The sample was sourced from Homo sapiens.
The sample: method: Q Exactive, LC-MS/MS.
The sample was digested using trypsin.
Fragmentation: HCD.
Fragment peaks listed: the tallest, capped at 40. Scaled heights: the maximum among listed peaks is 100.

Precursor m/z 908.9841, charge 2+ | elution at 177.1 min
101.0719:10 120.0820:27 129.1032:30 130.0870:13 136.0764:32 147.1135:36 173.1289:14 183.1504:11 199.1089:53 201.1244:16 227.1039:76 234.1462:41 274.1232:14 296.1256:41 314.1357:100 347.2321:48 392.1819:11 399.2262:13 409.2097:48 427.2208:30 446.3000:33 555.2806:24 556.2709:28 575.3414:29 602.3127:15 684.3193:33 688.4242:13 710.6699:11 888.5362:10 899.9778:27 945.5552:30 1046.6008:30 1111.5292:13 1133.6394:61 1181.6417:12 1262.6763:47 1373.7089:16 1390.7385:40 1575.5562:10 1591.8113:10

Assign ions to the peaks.
101.0719 imm. Q | 129.1032 y1-H2O | 130.0870 y1-NH3 | 147.1135 y1 | 173.1289 int SI-CO | 199.1089 a2 | 201.1244 int SI | 227.1039 b2 | 234.1462 y2 | 296.1256 b3-H2O | 314.1357 b3 | 347.2321 y3 | 399.2262 a4 | 409.2097 b4-H2O | 427.2208 b4 | 446.3000 y4 | 555.2806 b5 | 575.3414 y5 | 684.3193 b6 | 688.4242 y6 | 888.5362 y8 | 899.9778 parent-H2O(2+) | 945.5552 y9 | 1046.6008 y10 | 1111.5292 b11-H2O | 1133.6394 y11 | 1262.6763 y12 | 1373.7089 y13-NH3 | 1390.7385 y13

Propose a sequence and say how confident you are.
PQ[Deamidated]SIQESTGSIIEVLSK (high)

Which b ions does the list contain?
b2, b3, b4, b5 and b6.

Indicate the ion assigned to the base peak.
What appears at m/z 314.1357 is b3, namely the first 3 residues (PQS), charge 1+.